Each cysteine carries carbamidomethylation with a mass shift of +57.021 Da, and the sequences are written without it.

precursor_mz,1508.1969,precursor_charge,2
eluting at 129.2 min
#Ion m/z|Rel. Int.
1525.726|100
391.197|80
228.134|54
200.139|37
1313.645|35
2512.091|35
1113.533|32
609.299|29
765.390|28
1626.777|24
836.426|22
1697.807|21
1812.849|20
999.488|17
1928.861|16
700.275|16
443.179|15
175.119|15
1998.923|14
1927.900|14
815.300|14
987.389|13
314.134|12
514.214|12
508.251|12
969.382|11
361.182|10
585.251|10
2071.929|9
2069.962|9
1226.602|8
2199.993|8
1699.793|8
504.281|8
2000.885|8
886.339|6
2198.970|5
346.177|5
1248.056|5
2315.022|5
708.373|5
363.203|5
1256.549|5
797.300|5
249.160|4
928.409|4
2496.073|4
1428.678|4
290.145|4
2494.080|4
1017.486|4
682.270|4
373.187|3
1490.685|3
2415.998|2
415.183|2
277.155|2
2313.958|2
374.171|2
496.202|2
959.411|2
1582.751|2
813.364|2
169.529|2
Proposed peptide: NIYLPTDEAADDATPDSINYAGVTFADR (confidence 99%)
Modifications: none; Elemental formula: C131H195N33O49; Calculated monoisotopic mass: 3014.3781 Da; Mass error: +0.4 ppm; Explained intensity: 81%; Cleavages seen: 23 of 27; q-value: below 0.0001; Species: Bdellovibrio bacteriovorus; Precursor neutral mass: 3014.379 Da
Fragment ions:
ion	m/z
y14	1525.73
b3	391.20
b2	228.13
a2	200.14
y12	1313.65
y24	2512.09
y10	1113.53
y5	609.30
y7	765.39
y15	1626.78
y8	836.43
y16	1697.81
y17	1812.85
y9	999.49
internal-PTDE	443.18
y1	175.12
y19	1998.92
internal-PTD	314.13
internal-PTDEA	514.21
y4	508.25
y3	361.18
internal-PTDEAA	585.25
y20	2069.96
y11	1226.60
b4	504.28
y21	2198.97
y24-NH3²⁺	1248.06
y6	708.37
a3	363.20
y24²⁺	1256.55
internal-IY-CO	249.16
y13	1428.68
y2	290.15
y24-H2O	2494.08
b9	1017.49
b3-H2O	373.19
internal-IY	277.16
b3-NH3	374.17

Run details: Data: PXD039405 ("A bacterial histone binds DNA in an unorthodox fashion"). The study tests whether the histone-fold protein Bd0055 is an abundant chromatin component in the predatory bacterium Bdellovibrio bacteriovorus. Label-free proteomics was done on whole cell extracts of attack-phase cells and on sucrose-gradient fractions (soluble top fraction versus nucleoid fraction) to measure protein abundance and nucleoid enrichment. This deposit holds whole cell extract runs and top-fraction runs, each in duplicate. Recorded for this sample: organism: Bdellovibrio bacteriovorus; material: cells; extract: whole cell extract; method: Q Exactive, HCD, 120 min gradient. Digestion of the proteins employed trypsin. How were the ions fragmented? By HCD.